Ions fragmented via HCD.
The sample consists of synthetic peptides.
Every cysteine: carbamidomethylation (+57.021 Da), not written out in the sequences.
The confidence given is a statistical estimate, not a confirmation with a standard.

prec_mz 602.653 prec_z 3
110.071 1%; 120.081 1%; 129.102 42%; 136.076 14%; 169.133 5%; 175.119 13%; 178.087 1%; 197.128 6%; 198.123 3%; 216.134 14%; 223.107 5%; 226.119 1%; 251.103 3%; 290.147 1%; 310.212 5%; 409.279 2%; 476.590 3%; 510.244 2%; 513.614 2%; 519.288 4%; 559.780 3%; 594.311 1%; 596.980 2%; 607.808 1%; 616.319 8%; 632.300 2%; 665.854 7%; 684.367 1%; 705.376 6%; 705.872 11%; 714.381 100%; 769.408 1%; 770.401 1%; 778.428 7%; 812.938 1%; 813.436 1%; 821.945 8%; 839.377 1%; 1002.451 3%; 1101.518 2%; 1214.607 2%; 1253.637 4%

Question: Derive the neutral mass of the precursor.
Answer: 1804.937 Da, obtained as 3 × (m/z − 1.00728).

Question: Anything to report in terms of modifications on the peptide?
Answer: Nope.

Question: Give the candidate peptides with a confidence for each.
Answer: YSKPVLVYSWHRDR
Match confidence: confident, 99%
Other candidates: nothing close

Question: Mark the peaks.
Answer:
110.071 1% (immonium H); 120.081 1% (none); 129.102 42% (none); 136.076 14% (immonium Y); 169.133 5% (PV-CO internal); 175.119 13% (y1); 178.087 1% (none); 197.128 6% (PV internal); 198.123 3% (SK-H2O internal); 216.134 14% (SK internal); 223.107 5% (a2); 226.119 1% (none); 251.103 3% (b2); 290.147 1% (y2); 310.212 5% (PVL internal); 409.279 2% (PVLV internal); 476.590 3% (y11^3); 510.244 2% (y7^2); 513.614 2% (none); 519.288 4% (b9^2); 559.780 3% (y8^2); 594.311 1% (none); 596.980 2% (parent-NH3^3); 607.808 1% (y9-NH3^2); 616.319 8% (y9^2); 632.300 2% (none); 665.854 7% (y10^2); 684.367 1% (none); 705.376 6% (y11-H2O^2); 705.872 11% (y11-NH3^2); 714.381 100% (y11^2); 769.408 1% (none); 770.401 1% (none); 778.428 7% (y12^2); 812.938 1% (y13-H2O^2); 813.436 1% (y13-NH3^2); 821.945 8% (y13^2); 839.377 1% (none); 1002.451 3% (y7-NH3); 1101.518 2% (y8-NH3); 1214.607 2% (y9-NH3); 1253.637 4% (none)